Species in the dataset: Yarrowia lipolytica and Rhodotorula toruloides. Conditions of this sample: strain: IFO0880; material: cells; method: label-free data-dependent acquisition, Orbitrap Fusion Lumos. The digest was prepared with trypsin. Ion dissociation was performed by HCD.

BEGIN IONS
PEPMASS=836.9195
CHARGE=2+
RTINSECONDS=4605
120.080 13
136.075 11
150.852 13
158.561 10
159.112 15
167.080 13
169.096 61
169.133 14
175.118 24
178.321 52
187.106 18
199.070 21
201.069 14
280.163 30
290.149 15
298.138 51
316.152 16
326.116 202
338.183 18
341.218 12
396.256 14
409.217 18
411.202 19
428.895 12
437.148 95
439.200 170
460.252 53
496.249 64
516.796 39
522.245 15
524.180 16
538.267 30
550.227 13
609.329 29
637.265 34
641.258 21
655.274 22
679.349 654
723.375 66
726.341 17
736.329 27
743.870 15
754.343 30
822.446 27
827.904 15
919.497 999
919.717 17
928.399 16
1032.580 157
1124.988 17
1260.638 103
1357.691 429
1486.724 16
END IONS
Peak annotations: {"175.118": "y1 +R", "338.183": "y2 +Y", "409.217": "y3 +A", "496.249": "y4 +S", "609.329": "y5 +L", "723.375": "y6 +N", "822.446": "y7 +V", "919.497": "y8 +P", "460.252": "y8²⁺", "1032.580": "y9 +L", "516.796": "y9²⁺", "1260.638": "y10 +C(+125.05)", "1357.691": "y11 +P", "679.349": "y11²⁺", "1486.724": "y12 +E", "743.870": "y12²⁺", "187.106": "b2 +VS", "316.152": "b3 +E", "641.258": "b5 +PC(+125.05)", "754.343": "b6 +L", "169.096": "b2-H2O", "298.138": "b3-H2O", "736.329": "b6-H2O", "159.112": "a2", "827.904": "precursor-H2O²⁺", "326.116": "int PC(+125.05)", "439.200": "int PC(+125.05)L", "538.267": "int C(+125.05)LPV", "136.075": "imm. Y"}
Proposed peptides: {"VSEPC(+125.05)LPVNLSAYR": "99%"}
Molecular formula: C74H117N19O23S
Calculated mass: 1671.8290 Da
Error: -2.7 ppm
Intensity explained: 87%
Order not shown by the fragments: V1-S2